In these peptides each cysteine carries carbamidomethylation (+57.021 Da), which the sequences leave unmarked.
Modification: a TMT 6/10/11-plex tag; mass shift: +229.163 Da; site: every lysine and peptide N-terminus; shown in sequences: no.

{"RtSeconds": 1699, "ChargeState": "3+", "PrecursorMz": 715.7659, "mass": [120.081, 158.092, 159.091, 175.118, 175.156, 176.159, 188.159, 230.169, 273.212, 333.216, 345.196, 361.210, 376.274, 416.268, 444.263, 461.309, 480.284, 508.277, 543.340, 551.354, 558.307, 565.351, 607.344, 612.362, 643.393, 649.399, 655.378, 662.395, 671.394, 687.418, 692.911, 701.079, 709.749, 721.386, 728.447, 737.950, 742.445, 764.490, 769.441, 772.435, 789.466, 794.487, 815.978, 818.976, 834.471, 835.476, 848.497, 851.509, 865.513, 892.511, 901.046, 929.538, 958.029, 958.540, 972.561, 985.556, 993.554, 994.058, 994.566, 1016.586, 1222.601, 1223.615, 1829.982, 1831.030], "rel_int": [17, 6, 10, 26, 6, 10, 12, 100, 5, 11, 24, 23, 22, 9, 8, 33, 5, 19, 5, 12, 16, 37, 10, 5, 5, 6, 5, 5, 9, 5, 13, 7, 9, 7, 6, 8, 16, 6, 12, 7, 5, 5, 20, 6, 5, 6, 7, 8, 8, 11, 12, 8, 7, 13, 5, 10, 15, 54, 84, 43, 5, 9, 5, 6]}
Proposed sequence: DVNITKPASVFVQLR
Match probability: 0.99
Modified residues: only the fixed ones
Chemical formula: C92[13C]8H167N23[15N]2O26
Calculated monoisotopic mass: 2144.2723 Da
Error: +1.7 ppm
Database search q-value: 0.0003
Protein: Nuclear factor NF-kappa-B p105 subunit (NFKB1, Q04861)
Measured neutral mass: 2144.276 Da
Ions assigned:
tag ion	230.169
y9	1016.586
b6 2+	565.351
y1	175.118
b1	345.196
b11 2+	815.978
imm(F)	120.081
b10 2+	742.445
b3	558.307
b9 2+	692.911
y14 2+	901.046
b4	671.394
b2	444.263
b13 2+	929.538
y11 2+	737.950
y13 2+	851.509
b12 2+	865.513
y7	848.497
b5	772.435
y1-NH3	158.092
b8 2+	649.399
y12 2+	794.487
a4	643.393
y5	662.395
y10 2+	687.418

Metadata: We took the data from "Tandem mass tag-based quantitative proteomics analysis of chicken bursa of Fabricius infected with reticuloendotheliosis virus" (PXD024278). This one is from Gallus gallus. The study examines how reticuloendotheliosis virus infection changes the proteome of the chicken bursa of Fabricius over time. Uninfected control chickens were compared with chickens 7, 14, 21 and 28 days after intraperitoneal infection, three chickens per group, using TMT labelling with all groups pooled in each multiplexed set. Bursa ground in liquid nitrogen, TCA/acetone precipitation, SDS lysis, trypsin digestion, TMT labelling and pooling, high-pH reversed-phase fractionation into 6 fractions; nanoLC (EASY-nLC 1000) Q Exactive Plus DDA. Experimental condition: strain: specific-pathogen-free chicken; material: bursa of Fabricius; fraction: 5. Protein cleavage by trypsin. The peptide ions were fragmented by HCD; the mass spectrometer was Q Exactive Plus.